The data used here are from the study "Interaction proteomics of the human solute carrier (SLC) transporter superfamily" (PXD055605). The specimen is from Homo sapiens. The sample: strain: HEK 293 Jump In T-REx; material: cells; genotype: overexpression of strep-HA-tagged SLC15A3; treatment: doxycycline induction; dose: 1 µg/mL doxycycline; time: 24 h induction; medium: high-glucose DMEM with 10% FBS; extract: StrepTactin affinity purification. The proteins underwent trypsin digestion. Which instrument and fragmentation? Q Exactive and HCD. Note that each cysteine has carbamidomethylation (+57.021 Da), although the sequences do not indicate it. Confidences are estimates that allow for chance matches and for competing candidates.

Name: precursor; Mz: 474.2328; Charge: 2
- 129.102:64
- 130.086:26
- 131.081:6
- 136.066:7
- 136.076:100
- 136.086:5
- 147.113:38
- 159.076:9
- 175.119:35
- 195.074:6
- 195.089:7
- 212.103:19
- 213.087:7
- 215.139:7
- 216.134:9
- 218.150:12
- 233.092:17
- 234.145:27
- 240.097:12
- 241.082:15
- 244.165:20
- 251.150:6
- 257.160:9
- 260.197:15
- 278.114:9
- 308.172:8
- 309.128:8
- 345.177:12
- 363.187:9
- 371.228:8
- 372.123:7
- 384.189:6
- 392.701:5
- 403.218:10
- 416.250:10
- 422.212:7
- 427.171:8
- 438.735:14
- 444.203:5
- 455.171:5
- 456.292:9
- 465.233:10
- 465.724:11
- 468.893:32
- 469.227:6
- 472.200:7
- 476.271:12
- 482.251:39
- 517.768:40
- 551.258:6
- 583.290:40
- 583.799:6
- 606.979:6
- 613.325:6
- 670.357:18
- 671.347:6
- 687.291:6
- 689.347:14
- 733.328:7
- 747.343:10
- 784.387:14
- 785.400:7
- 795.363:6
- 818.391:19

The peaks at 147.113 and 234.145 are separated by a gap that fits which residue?
Here the gap is 87.032, a match for serine (S) with its residue mass of 87.032.

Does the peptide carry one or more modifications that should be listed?
No reportable modification.

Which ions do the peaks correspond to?
147.113 is y1, 234.145 is y2, 363.187 is y3, 476.271 is y4, 613.325 is y5, 670.357 is y6, 784.387 is y7, 392.701 is y7++, 278.114 is b2, 472.200 is b4, 129.102 is y1-H2O, 130.086 is y1-NH3, 216.134 is y2-H2O, 345.177 is y3-H2O, 384.189 is y7-NH3++, 455.171 is b4-NH3, 465.233 is p-H2O++, 465.724 is p-NH3++, 308.172 is internal GHI, 309.128 is internal NGH, 422.212 is internal NGHI, 136.076 is immonium Y

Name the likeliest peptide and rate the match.
YNGHIESK, 0.99

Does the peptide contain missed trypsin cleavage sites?
None.

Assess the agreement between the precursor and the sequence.
Theoretical m/z 474.2327; mass error +0.2 ppm.